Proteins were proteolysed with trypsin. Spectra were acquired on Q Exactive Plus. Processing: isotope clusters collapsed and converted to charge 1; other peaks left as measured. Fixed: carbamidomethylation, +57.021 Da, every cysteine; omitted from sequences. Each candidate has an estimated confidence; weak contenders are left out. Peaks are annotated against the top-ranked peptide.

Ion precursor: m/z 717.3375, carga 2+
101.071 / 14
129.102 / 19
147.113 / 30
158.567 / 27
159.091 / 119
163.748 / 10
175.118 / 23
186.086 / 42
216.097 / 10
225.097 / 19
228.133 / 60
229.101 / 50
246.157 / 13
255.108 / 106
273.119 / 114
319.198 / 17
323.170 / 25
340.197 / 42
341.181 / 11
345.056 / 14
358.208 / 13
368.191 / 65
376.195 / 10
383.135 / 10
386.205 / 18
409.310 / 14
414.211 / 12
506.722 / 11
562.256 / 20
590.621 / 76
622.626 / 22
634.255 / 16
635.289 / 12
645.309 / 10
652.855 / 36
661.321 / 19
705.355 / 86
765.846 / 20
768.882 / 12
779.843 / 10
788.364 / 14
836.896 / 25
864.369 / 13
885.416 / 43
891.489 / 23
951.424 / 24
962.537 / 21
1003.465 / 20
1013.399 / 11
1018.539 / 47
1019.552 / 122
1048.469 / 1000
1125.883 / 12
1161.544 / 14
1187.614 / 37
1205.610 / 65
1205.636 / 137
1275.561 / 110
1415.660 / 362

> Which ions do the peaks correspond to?
a1 101.071, y1 175.118, b2 186.086, y2 246.157, b3-H2O 255.108, b3 273.119, a4 358.208, b4-H2O 368.191, b4 386.205, y5 635.289, y8 951.424, y9 1048.469, y10 1161.544

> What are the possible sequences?
QGSIPSTQEMEAR
Assignment confidence: 0.99

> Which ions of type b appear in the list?
b2, b3 and b4.

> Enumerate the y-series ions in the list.
y1, y2, y5, y8, y9 and y10.

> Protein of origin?
Abscission/NoCut checkpoint regulator (ZFYVE19, Q96K21), residues 211 to 223.

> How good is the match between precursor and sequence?
Theoretical m/z 717.3381; mass error -0.8 ppm.